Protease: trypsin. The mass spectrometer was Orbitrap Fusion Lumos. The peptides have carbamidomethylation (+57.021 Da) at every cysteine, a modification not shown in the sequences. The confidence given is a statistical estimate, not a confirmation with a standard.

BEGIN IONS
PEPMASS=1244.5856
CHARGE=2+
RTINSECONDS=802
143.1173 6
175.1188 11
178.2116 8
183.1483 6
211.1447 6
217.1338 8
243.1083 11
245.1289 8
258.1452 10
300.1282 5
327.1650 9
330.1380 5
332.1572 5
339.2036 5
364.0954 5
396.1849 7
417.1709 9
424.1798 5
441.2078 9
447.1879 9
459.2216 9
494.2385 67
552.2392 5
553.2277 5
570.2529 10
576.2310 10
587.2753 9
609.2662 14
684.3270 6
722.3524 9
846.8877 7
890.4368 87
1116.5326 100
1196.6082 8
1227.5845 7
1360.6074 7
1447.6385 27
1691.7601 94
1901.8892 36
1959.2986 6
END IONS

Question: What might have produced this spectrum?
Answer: GLSSNQPLPFSDEPEPALDSTMR
Chance of being right: 0.99
Lower-ranked matches: none found

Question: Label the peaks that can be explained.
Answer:
143.12,a2
175.12,y1
183.15,internal PL-CO
211.14,internal PL
217.13,internal PF-CO
243.11,internal NQ
245.13,internal PF
258.15,b3
327.17,b4-H2O
330.14,internal SNQ
339.20,internal QPL
417.17,internal SSNQ
441.21,b5-H2O
447.19,internal PFSD
459.22,b5
494.24,y4
570.25,b6-NH3
576.23,internal PFSDE
587.28,b6
609.27,y5
684.33,b7
722.35,y6
890.44,y8
1116.53,y10
1360.61,y12
1447.64,y13
1691.76,y15
1901.89,y17

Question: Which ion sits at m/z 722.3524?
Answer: Ion: y6. m/z: 722.3524. Corresponds to the last 6 residues (LDSTMR), charge 1+.

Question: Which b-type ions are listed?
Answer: b3, b5, b6 and b7.

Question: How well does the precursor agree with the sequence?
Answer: By calculation the m/z is 1244.5867, which means an error of -0.9 ppm.